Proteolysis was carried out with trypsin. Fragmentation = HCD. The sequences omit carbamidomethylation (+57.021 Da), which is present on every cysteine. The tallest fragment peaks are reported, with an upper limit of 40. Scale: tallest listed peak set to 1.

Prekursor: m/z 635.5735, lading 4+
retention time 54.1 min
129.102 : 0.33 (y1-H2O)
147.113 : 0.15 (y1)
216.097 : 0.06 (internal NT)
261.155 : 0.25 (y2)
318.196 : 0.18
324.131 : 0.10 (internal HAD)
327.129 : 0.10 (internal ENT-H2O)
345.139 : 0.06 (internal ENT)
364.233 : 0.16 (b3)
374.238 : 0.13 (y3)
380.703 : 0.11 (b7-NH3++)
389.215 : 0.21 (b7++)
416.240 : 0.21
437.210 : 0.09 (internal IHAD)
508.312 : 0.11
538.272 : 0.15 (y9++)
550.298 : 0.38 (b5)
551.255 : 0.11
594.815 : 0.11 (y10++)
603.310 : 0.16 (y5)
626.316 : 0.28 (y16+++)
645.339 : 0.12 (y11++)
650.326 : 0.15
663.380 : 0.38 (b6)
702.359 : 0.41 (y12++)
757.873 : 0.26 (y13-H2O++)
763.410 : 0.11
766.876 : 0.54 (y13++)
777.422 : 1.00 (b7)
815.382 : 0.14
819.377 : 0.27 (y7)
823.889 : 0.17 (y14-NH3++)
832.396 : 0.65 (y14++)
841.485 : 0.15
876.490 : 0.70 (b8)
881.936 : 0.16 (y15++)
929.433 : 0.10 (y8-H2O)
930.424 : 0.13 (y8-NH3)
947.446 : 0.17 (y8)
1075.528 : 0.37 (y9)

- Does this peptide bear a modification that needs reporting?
  No, none.

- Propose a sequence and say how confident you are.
  LIHADINVMENTIKQSENDLNK
Match probability: 99%

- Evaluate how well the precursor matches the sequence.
  Error -3.9 ppm vs. calculated m/z 635.5760.